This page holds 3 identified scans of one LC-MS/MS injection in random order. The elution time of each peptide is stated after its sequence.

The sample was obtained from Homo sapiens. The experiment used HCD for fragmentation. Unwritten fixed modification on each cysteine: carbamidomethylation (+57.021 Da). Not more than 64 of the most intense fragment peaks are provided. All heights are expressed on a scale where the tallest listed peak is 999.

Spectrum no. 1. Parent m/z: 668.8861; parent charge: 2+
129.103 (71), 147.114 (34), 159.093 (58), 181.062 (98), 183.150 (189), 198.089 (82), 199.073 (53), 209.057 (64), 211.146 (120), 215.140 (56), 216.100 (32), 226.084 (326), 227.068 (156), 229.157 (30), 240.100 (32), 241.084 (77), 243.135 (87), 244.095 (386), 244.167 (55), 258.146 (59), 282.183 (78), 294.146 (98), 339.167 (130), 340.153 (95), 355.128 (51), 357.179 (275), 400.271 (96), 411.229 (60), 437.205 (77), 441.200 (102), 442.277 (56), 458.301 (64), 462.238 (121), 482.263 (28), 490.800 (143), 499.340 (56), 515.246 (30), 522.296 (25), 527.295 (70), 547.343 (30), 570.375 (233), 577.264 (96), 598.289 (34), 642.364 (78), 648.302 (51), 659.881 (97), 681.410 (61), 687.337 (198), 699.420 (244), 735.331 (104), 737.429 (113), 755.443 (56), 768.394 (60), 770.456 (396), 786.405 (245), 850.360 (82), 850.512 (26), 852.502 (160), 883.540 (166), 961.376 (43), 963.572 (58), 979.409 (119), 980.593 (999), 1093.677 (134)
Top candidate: QDLPLAEAVRPK
Match confidence: very strong, 99%
Assignments:
129.103 71 y1-H2O
147.114 34 y1
159.093 58 unknown
181.062 98 unknown
183.150 189 int LP-CO
198.089 82 unknown
199.073 53 unknown
209.057 64 unknown
211.146 120 int LP
215.140 56 unknown
216.100 32 a2
226.084 326 b2-H2O
227.068 156 b2-NH3
229.157 30 unknown
240.100 32 unknown
241.084 77 unknown
243.135 87 unknown
244.095 386 b2
244.167 55 y2
258.146 59 unknown
282.183 78 int PLA
294.146 98 unknown
339.167 130 b3-H2O
340.153 95 b3-NH3
355.128 51 unknown
357.179 275 b3
400.271 96 y3
411.229 60 int PLAE
437.205 77 b4-NH3
441.200 102 unknown
442.277 56 y8^2+
458.301 64 unknown
462.238 121 unknown
482.263 28 int PLAEA
490.800 143 y9^2+
499.340 56 y4
515.246 30 unknown
522.296 25 unknown
527.295 70 unknown
547.343 30 y10^2+
570.375 233 y5
577.264 96 unknown
598.289 34 unknown
642.364 78 unknown
648.302 51 unknown
659.881 97 p-H2O^2+
681.410 61 y6-H2O
687.337 198 unknown
699.420 244 y6
735.331 104 unknown
737.429 113 unknown
755.443 56 unknown
768.394 60 unknown
770.456 396 y7
786.405 245 unknown
850.360 82 unknown
850.512 26 unknown
852.502 160 unknown
883.540 166 y8
961.376 43 unknown
963.572 58 y9-NH3
979.409 119 unknown
980.593 999 y9
1093.677 134 y10
Likely interfering peptide: KQEETAVLEEDSADWEK/3 at m/z 669.65, with y3 462.238, b4 515.246, y4 577.264, y5 648.302, b6 687.337, y6 735.331, b7 786.405, y7 850.360, y8 979.409
Elution time: 38.4 minutes

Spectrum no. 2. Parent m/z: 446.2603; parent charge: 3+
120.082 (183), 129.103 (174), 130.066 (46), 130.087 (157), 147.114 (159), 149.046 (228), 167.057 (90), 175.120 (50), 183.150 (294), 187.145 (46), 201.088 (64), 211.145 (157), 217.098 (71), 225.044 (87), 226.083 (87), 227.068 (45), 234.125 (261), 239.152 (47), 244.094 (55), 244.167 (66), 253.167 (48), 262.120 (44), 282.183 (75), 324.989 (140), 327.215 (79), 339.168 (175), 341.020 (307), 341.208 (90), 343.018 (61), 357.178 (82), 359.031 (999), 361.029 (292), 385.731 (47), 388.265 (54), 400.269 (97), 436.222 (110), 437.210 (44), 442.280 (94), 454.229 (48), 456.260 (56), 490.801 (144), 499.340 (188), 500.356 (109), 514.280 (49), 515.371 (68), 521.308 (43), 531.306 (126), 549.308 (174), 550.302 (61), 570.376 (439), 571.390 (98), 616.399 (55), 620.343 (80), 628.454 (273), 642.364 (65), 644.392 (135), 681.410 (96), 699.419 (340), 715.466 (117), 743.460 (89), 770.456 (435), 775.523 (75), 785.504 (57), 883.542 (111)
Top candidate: QDLPLAEAVRPK
Match confidence: very strong, 99%
Assignments:
120.082 183 unknown
129.103 174 y1-H2O
130.066 46 unknown
130.087 157 y1-NH3
147.114 159 y1
149.046 228 unknown
167.057 90 unknown
175.120 50 unknown
183.150 294 unknown
187.145 46 unknown
201.088 64 unknown
211.145 157 unknown
217.098 71 unknown
225.044 87 unknown
226.083 87 b2-H2O
227.068 45 b2-NH3
234.125 261 unknown
239.152 47 unknown
244.094 55 b2
244.167 66 y2
253.167 48 unknown
262.120 44 unknown
282.183 75 int PLA
324.989 140 unknown
327.215 79 int AVR
339.168 175 b3-H2O
341.020 307 unknown
341.208 90 y6-H2O^2+
343.018 61 unknown
357.178 82 b3
359.031 999 unknown
361.029 292 unknown
385.731 47 y7^2+
388.265 54 unknown
400.269 97 y3
436.222 110 b4-H2O
437.210 44 b4-NH3
442.280 94 unknown
454.229 48 b4
456.260 56 int EAVR
490.801 144 y9^2+
499.340 188 y4
500.356 109 unknown
514.280 49 unknown
515.371 68 unknown
521.308 43 unknown
531.306 126 unknown
549.308 174 b5-H2O
550.302 61 unknown
570.376 439 y5
571.390 98 unknown
616.399 55 unknown
620.343 80 b6-H2O
628.454 273 unknown
642.364 65 unknown
644.392 135 unknown
681.410 96 y6-H2O
699.419 340 y6
715.466 117 unknown
743.460 89 unknown
770.456 435 y7
775.523 75 unknown
785.504 57 unknown
883.542 111 y8
Elution time: 37.4 minutes

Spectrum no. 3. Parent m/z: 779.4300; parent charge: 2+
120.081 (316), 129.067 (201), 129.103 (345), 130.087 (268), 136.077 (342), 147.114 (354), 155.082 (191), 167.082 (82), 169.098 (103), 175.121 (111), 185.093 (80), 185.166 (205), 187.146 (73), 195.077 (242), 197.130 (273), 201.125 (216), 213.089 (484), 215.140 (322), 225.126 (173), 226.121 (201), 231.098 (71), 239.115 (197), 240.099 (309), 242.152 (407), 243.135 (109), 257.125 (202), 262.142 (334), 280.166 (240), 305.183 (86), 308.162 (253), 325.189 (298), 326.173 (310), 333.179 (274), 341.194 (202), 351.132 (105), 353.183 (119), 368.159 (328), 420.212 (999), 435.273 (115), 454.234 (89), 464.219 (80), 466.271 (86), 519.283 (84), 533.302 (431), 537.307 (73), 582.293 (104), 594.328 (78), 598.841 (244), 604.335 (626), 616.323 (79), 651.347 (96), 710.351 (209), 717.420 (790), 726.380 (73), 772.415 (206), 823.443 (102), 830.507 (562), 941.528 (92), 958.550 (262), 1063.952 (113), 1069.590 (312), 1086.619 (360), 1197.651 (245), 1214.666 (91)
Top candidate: ETIQQQILALSADK
Match confidence: very strong, 99%
Assignments:
120.081 316 unknown
129.067 201 unknown
129.103 345 y1-H2O
130.087 268 y1-NH3
136.077 342 unknown
147.114 354 y1
155.082 191 unknown
167.082 82 unknown
169.098 103 unknown
175.121 111 unknown
185.093 80 unknown
185.166 205 unknown
187.146 73 int TI-CO
195.077 242 unknown
197.130 273 int TI-H2O
201.125 216 int LS
213.089 484 b2-H2O
215.140 322 int TI
225.126 173 unknown
226.121 201 unknown
231.098 71 b2
239.115 197 unknown
240.099 309 unknown
242.152 407 int IQ
243.135 109 unknown
257.125 202 int QQ
262.142 334 y2
280.166 240 unknown
305.183 86 unknown
308.162 253 unknown
325.189 298 unknown
326.173 310 b3-H2O
333.179 274 y3
341.194 202 unknown
351.132 105 unknown
353.183 119 unknown
368.159 328 unknown
420.212 999 y4
435.273 115 unknown
454.234 89 b4-H2O
464.219 80 unknown
466.271 86 unknown
519.283 84 unknown
533.302 431 y5
537.307 73 unknown
582.293 104 b5-H2O
594.328 78 unknown
598.841 244 y11-H2O^2+
604.335 626 y6
616.323 79 unknown
651.347 96 unknown
710.351 209 b6-H2O
717.420 790 y7
726.380 73 unknown
772.415 206 unknown
823.443 102 b7-H2O
830.507 562 y8
941.528 92 y9-NH3
958.550 262 unknown
1063.952 113 unknown
1069.590 312 y10-NH3
1086.619 360 y10
1197.651 245 y11-NH3
1214.666 91 unknown
Elution time: 52.2 minutes